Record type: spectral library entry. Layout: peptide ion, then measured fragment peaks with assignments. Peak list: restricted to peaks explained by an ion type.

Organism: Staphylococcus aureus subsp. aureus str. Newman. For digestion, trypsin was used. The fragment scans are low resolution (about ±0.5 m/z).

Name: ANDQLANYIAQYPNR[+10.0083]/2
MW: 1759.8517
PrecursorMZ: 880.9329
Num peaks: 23
396.27 363 y3
559.38 999 y4
595.48 55 b6-H2O
613.52 79 b6
687.52 376 y5
710.42 76 b7-NH3
731.11 70 y12 2+
741.35 63 y6-NH3
758.48 822 y6
871.45 390 y7
986.55 265 b9-NH3
1003.51 241 b9
1034.63 290 y8
1057.66 147 b10-NH3
1074.71 127 b10
1148.84 396 y9
1185.79 208 b11-NH3
1202.74 466 b11
1219.74 443 y10
1332.88 100 y11
1348.91 151 b12-NH3
1365.71 459 b12
1366.72 70 b12 isotope
ID confidence: very high

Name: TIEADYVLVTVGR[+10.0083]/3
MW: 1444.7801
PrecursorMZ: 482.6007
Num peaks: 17
185.11 195 y1
187.17 209 a2
242.10 309 y2
327.97 202 y6 2+
341.29 500 y3
396.77 717 b7 2+
442.32 900 y4
453.27 590 b8 2+
502.95 542 b9 2+
541.42 865 y5
553.46 614 b10 2+
607.40 999 y11-H2O 2+
616.55 329 y11 2+
654.52 307 y6
693.49 220 b6
792.50 594 b7
905.55 422 b8
ID confidence: very high

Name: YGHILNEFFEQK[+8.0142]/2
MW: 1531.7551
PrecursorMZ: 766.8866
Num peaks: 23
340.20 77 b3-H2O
358.18 230 b3
443.32 107 a4
471.27 204 b4
559.44 76 y4
584.45 192 b5
648.20 82 y10-H2O 2+
656.96 999 y10 2+
685.57 115 y11 2+
698.45 72 b6
706.49 141 y5
758.10 340 parent-H2O 2+
818.59 64 y6-NH3
827.54 105 b7
835.54 102 y6
949.62 368 y7
950.55 71 y7 isotope
974.74 173 b8
1062.69 816 y8
1063.69 71 y8 isotope
1121.68 91 b9
1175.80 327 y9
1250.71 197 b10
ID confidence: very high